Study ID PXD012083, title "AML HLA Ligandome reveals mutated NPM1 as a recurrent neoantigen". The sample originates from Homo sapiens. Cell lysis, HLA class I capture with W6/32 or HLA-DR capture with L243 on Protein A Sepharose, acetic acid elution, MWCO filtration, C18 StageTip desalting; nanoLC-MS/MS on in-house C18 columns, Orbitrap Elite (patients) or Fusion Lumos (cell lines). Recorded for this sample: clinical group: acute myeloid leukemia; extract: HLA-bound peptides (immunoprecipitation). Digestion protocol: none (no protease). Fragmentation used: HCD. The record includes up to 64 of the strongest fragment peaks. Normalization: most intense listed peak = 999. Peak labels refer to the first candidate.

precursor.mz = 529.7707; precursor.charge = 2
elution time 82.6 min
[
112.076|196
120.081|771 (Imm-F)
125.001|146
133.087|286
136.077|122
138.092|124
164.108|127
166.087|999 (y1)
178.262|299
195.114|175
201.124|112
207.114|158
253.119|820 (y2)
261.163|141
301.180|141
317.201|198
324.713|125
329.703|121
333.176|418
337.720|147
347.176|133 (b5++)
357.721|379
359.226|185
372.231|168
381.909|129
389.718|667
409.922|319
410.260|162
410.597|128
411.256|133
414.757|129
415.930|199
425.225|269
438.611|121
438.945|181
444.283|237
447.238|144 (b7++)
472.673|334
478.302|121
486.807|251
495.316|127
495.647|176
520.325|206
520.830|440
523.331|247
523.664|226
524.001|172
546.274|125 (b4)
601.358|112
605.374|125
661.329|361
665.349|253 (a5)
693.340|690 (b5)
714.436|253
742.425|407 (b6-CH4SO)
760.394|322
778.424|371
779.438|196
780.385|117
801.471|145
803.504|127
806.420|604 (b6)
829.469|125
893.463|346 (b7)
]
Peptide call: LERM[Oxidation]FLSF (confidence 90%)
Mods: oxidation on M4; Formula: C49H75N11O13S; Error: +0.2 ppm; Bond coverage: 4 of 7; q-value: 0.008; Neutral mass: 1057.527 Da; Order not shown by the fragments: L1-M4